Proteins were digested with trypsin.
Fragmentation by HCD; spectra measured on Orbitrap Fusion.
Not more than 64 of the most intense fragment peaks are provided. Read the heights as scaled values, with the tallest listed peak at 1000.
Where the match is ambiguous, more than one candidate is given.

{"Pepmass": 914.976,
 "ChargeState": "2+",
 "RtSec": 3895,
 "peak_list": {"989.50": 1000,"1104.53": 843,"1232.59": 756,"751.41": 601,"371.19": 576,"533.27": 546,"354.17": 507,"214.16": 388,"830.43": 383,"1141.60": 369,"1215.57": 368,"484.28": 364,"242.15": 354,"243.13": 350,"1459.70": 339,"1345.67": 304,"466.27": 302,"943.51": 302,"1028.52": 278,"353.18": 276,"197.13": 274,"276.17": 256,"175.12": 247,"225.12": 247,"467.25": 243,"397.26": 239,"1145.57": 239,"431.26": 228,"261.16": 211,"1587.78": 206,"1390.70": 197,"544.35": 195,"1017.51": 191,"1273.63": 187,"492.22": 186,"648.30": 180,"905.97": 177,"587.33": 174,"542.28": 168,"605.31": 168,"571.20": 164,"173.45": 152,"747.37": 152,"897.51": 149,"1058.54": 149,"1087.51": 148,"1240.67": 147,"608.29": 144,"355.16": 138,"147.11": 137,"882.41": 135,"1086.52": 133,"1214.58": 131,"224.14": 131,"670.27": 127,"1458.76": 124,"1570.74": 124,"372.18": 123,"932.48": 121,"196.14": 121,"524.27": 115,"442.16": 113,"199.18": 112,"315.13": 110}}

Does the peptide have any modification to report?
Yes. The peptide carries the following: deamidation on N7.

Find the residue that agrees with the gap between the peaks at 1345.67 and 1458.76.
It works out to 113.09, which fits leucine or isoleucine (L/I) (residue mass 113.08).

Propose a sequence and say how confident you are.
1. QIELIQN[Deamidated]GGKVDQETR (90%)
2. QIELIENGGKVDQETR (10%)

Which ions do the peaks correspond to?
175.12 [y1], 276.17 [y2], 533.27 [y4], 648.30 [y5], 747.37 [y6], 932.48 [y8], 989.50 [y9], 1104.53 [y10], 1232.59 [y11], 1345.67 [y12], 1458.76 [y13], 242.15 [b2], 371.19 [b3], 484.28 [b4], 1086.52 [y10-H2O], 1087.51 [y10-NH3], 1214.58 [y11-H2O], 1215.57 [y11-NH3], 608.29 [y11-NH3++], 224.14 [b2-H2O], 225.12 [b2-NH3], 353.18 [b3-H2O], 354.17 [b3-NH3], 466.27 [b4-H2O], 467.25 [b4-NH3], 214.16 [a2], 905.97 [precursor-H2O++], 243.13 [internal-IE]

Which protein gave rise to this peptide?
Aspartyl/glutamyl-tRNA(Asn/Gln) amidotransferase subunit B (gatB, Q8R680), residues 235 to 250.